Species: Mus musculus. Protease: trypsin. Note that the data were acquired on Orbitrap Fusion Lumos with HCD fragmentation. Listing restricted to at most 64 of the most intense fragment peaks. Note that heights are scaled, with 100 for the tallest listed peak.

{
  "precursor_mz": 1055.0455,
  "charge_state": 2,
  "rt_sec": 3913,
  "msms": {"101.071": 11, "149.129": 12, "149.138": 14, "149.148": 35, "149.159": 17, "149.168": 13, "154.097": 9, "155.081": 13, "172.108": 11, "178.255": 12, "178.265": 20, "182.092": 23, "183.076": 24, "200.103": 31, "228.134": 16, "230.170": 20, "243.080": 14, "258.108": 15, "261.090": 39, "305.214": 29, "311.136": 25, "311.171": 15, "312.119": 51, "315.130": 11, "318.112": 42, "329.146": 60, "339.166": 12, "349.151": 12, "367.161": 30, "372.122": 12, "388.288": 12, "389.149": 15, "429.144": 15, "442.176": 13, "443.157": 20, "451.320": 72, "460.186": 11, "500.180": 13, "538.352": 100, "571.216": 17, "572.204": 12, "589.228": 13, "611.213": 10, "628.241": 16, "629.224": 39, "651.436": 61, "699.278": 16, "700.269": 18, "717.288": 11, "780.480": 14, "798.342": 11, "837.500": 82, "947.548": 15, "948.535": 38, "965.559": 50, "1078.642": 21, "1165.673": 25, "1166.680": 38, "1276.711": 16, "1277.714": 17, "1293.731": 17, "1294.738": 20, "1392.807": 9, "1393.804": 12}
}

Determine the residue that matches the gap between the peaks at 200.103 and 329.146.
The spacing of 129.043 matches glutamate (E), whose residue mass is 129.043.

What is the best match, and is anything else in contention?
QAEMEGAVQSIQGELSK(tmtpro)
How sure: 99%

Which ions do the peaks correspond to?
451.320 y1, 538.352 y2, 651.436 y3, 780.480 y4, 837.500 y5, 965.559 y6, 1078.642 y7, 1165.673 y8, 1293.731 y9, 1392.807 y10, 200.103 b2, 329.146 b3, 460.186 b4, 589.228 b5, 717.288 b7, 947.548 y6-H2O, 948.535 y6-NH3, 1276.711 y9-NH3, 182.092 b2-H2O, 183.076 b2-NH3, 311.136 b3-H2O, 312.119 b3-NH3, 442.176 b4-H2O, 443.157 b4-NH3, 571.216 b5-H2O, 572.204 b5-NH3, 628.241 b6-H2O, 629.224 b6-NH3, 699.278 b7-H2O, 798.342 b8-H2O, 101.071 a1, 172.108 a2, 228.134 int VQ, 243.080 int EM-H2O, 258.108 int EGA, 261.090 int EM, 315.130 int QGE, 318.112 int MEG, 389.149 int MEGA, 305.214 cleaved tag, 1277.714 y9-NH3 M+1, 1294.738 y9 M+1, 1393.804 y10 M+1

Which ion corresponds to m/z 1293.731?
The peak at m/z 1293.731 is assigned to y9, which represents the last 9 residues (QSIQGELSK), charge 1+.

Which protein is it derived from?
Caveolae-associated protein 1 (Cavin1, O54724), residues 81 to 97.

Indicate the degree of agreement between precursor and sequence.
The expected m/z is 1055.0445, making the error +1.0 ppm.

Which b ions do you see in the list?
b2, b3, b4, b5 and b7.